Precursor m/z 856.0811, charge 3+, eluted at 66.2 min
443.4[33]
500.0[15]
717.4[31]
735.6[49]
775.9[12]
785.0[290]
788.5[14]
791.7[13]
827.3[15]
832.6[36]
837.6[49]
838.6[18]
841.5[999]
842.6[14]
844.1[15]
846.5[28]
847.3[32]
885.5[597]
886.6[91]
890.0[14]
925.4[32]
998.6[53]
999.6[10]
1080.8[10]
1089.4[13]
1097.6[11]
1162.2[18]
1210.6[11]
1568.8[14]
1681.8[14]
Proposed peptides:
1. DQPLDTDYHEAIAVIPAPSEEQK (90%)
Chemical formula: C112H172N28O41; Calculated mass: 2565.2235 Da; Precursor error: -0.8 ppm; Explained intensity: 88%; Bonds covered: 4 of 22; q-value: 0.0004; Protein match: Protein GrpE (grpE, Q8A8C4); Position in protein: 144-166; Precursor neutral mass: 2565.221 Da
Fragment assignments:
- y8++, 443.4
- y6+, 717.4
- b13++, 735.6
- b14++, 785.0
- b15-H2O++, 832.6
- b15++, 841.5
- y8+, 885.5
- y8+ M+1, 886.6
- b17++, 925.4
- y9+, 998.6
- y9+ M+1, 999.6
- b14+, 1568.8
- b15+, 1681.8

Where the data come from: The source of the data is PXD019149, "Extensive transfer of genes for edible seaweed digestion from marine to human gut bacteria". The sample analysed here came from Bacteroides thetaiotaomicron. For digestion, trypsin was used. Acquired on LTQ Orbitrap Classic with CID. Fragment masses are of low resolution, good to about 0.5 m/z.